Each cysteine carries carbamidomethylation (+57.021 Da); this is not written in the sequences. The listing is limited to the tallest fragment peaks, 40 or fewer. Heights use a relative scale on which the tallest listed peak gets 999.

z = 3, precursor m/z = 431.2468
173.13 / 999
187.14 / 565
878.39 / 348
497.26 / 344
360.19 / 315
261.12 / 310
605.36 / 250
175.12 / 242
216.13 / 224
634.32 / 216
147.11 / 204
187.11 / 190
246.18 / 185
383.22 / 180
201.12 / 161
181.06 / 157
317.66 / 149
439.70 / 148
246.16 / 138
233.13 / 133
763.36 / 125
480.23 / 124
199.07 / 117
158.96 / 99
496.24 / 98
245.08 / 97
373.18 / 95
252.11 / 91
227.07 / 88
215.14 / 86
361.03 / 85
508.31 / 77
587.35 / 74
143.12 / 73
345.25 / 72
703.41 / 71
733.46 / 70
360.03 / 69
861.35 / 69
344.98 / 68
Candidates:
1. EDVSKKPYVVK (very strong, 99%)
Calculated mass: 1290.7184 Da
Precursor mass error: +0.2 ppm
Cleavages seen: 7 of 10
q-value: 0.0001
Source protein: 60S ribosomal protein L8 (MMYC01_206760, A0A175VVQ7)
Precursor neutral mass: 1290.719 Da
Residues the ladder does not order: E1-D2, V3-K5
Labelled peaks:
y3²⁺	173.13
internal-PYV	360.19
y5	605.36
y1	147.11
y2	246.18
b2	245.08
b2-H2O	227.07
y4	508.31
y3	345.25
y6	733.46
Probable second peptide in the scan: SLTLDEHNHAR, charge 3, m/z 431.55; its peaks: y1 175.12, b2 201.12, y2 246.16, y3 383.22, y4 497.26, y5 634.32, y6 763.36, y7 878.39

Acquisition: The sample was obtained from Madurella mycetomatis. The sample: strain: MM55; material: mycelia; treatment: iron limitation; time: 7 days; medium: iron-deplete yeast nitrogen base with glucose and glutamine, pH 6.5; extract: SDS lysate, FASP tryptic digest. Digestion of the proteins employed trypsin. Instrument: Q Exactive, HCD.